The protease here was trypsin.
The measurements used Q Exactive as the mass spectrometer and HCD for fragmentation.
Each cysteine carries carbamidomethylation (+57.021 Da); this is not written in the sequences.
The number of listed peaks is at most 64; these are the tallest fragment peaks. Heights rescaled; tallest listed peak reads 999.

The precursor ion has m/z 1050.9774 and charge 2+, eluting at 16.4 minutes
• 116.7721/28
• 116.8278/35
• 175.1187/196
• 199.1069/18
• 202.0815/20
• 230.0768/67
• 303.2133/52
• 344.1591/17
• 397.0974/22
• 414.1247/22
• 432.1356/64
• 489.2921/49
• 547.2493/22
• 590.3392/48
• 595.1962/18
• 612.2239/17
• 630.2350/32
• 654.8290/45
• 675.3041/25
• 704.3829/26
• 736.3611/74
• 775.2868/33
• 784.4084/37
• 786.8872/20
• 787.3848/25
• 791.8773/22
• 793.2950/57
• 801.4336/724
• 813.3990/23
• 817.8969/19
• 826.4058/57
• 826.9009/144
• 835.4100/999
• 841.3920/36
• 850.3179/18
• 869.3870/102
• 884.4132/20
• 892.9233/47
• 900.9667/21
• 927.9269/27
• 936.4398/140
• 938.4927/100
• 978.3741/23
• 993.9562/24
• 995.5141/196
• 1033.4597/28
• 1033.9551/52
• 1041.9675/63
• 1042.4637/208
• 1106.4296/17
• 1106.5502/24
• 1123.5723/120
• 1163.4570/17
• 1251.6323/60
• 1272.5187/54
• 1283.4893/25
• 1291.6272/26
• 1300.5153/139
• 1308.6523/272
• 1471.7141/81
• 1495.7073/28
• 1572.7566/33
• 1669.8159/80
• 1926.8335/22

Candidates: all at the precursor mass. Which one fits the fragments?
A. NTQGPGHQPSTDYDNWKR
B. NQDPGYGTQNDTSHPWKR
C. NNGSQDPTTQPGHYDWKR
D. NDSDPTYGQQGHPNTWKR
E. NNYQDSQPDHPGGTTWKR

D
Matched ions (b and y): 6 for A, 5 for B, 5 for C, 31 for D and 8 for E.

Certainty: 0.99
Assigned peaks: 175.1187 is y1+, 199.1069 is int PT, 202.0815 is a2+, 230.0768 is b2+, 303.2133 is y2+, 414.1247 is b4-H2O+, 432.1356 is b4+, 489.2921 is y3+, 547.2493 is int PTYGQ, 590.3392 is y4+, 612.2239 is b6-H2O+, 630.2350 is b6+, 654.8290 is y11++, 675.3041 is int PTYGQQ, 704.3829 is y5+, 736.3611 is y12++, 775.2868 is b7-H2O+, 784.4084 is y6-NH3+, 786.8872 is y13++, 787.3848 is y13++ iso1, 793.2950 is b7+, 801.4336 is y6+, 826.4058 is y14-H2O++, 826.9009 is y14-NH3++, 835.4100 is y14++, 850.3179 is b8+, 884.4132 is y15-NH3++, 892.9233 is y15++, 927.9269 is y16-NH3++, 936.4398 is y16++, 938.4927 is y7+, 978.3741 is b9+, 993.9562 is y17++, 995.5141 is y8+, 1041.9675 is precursor-H2O++, 1042.4637 is precursor-NH3++, 1106.4296 is b10+, 1106.5502 is y9-NH3+, 1123.5723 is y9+, 1163.4570 is b11+, 1251.6323 is y10+, 1272.5187 is a12+, 1283.4893 is b12-NH3+, 1291.6272 is y11-NH3+, 1300.5153 is b12+, 1308.6523 is y11+, 1471.7141 is y12+, 1572.7566 is y13+, 1669.8159 is y14+, 1926.8335 is b17+